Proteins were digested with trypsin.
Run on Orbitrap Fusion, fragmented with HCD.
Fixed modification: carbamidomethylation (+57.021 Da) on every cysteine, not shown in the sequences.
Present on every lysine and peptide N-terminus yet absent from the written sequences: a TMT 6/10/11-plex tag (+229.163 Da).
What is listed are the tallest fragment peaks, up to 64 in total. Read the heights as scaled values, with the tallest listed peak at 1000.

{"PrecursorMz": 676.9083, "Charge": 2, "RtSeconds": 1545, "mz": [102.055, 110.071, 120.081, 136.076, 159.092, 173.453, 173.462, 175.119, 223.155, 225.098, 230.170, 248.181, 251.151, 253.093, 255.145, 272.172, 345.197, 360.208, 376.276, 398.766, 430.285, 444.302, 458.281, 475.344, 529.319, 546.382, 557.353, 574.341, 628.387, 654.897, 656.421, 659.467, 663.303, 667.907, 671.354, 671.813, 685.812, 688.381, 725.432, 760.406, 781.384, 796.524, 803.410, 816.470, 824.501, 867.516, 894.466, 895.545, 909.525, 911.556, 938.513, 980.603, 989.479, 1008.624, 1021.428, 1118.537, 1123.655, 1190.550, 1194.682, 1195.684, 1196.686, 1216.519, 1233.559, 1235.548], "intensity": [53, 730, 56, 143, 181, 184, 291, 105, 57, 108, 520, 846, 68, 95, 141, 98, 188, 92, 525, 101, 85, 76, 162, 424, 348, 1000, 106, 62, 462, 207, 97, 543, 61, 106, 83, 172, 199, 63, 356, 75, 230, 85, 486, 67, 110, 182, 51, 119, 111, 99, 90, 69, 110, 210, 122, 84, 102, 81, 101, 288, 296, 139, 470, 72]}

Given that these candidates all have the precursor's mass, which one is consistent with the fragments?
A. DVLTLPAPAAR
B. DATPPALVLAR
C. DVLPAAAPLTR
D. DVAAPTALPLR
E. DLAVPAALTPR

E, sequence DLAVPAALTPR. Matched b and y fragment ions: 4 for A, 3 for B, 7 for C, 3 for D and 12 for E.

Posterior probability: 99%
Assignments:
ion	m/z
y1	175.119
whole tag	230.170
y2-NH3	255.145
y2	272.172
b1	345.197
a2	430.285
b2	458.281
b3	529.319
b4	628.387
precursor-H2O^2+	667.907
b5	725.432
y8	824.501
b7	867.516
y9	895.545
b8	980.603
y10	1008.624